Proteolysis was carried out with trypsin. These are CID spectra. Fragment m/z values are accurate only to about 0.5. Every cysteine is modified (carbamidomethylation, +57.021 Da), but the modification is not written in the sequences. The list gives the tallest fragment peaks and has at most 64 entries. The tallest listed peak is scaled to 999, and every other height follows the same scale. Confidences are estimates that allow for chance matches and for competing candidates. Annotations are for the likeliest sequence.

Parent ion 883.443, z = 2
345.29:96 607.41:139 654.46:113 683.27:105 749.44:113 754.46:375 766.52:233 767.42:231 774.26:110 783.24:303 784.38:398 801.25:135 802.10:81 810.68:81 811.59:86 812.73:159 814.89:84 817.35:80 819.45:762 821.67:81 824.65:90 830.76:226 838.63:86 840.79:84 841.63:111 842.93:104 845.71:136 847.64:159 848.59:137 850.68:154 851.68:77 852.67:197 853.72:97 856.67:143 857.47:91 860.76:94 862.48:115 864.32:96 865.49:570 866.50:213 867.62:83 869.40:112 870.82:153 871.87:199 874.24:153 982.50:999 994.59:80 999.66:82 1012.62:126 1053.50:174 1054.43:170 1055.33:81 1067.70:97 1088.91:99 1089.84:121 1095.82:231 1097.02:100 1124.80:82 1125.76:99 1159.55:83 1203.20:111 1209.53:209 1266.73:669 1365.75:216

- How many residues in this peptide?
  The peptide is 16 residues long.

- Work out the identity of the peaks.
  345.29	y3
607.41	y5
754.46	y6
982.50	y8
1209.53	y10
1266.73	y11
1365.75	y12
783.24	y14(2+)
784.38	b8
1012.62	b10
1159.55	b11
654.46	b7-NH3
766.52	b8-H2O
994.59	b10-H2O
865.49	y7-H2O or b9-H2O

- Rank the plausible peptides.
  #1 TVAEVGNIVEFM[+15.9949]DGLR: 0.99

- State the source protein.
  Uncharacterized protein (NWMN_0898, A0A0H3K791), residues 2 to 17.

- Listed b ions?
  b8, b10 and b11.

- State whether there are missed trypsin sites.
  Count: 0.

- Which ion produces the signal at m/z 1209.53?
  What appears at m/z 1209.53 is y10, namely the last 10 residues (NIVEFMDGLR), charge 1+.